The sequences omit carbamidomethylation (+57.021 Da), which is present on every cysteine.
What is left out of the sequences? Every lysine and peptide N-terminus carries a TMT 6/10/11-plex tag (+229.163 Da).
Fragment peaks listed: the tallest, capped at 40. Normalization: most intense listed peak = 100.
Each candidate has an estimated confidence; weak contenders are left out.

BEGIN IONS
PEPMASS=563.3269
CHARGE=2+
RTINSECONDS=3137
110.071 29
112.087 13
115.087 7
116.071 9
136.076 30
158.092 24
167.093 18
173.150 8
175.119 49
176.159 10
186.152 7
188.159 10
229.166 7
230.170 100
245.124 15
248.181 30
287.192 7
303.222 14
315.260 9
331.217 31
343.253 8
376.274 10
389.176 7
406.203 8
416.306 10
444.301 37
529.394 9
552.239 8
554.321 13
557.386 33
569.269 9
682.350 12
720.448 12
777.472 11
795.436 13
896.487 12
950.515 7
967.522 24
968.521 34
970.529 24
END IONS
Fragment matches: {"imm R-NH3": 112.087, "imm Y": 136.076, "y1-NH3": 158.092, "y1": 175.119, "cleaved tag": 230.170, "y2-NH3": 245.124, "a1": 303.222, "b1": 331.217, "y4-NH3": 389.176, "y4": 406.203, "a2": 416.306, "b2": 444.301, "a3": 529.394, "y5-NH3": 552.239, "p-H2O++": 554.321, "b3": 557.386, "y5": 569.269, "y6": 682.350, "b4": 720.448, "b5": 777.472, "y7": 795.436}
Plausible peptides:
#1 TIIYGSSR, 99%
Modifications: only the fixed ones; Formula: C47[13C]4H85N12[15N]O15; Theoretical neutral mass: 1124.6393 Da; Cleavages seen: 6 of 7; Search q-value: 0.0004; Protein match: Ig lamda chain variable region (A0A6B9SCH7); Location: 49-56; Organism: Bos taurus; Order not fixed by the main ion series: none

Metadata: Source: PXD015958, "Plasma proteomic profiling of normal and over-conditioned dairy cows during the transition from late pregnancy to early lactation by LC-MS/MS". Source organism: Bos taurus. The study asks how the plasma proteome of dairy cows changes during the transition from late pregnancy to early lactation, and whether it differs between over-conditioned (high body condition score) and normal cows. Plasma from 5 cows per group at days -49, +7 and +21 relative to calving was measured by TMT 10plex quantitative proteomics, with a pooled internal standard in each plex. The sample: strain: Holstein; material: blood plasma. The protease here was trypsin. Data acquired on Q Exactive Plus.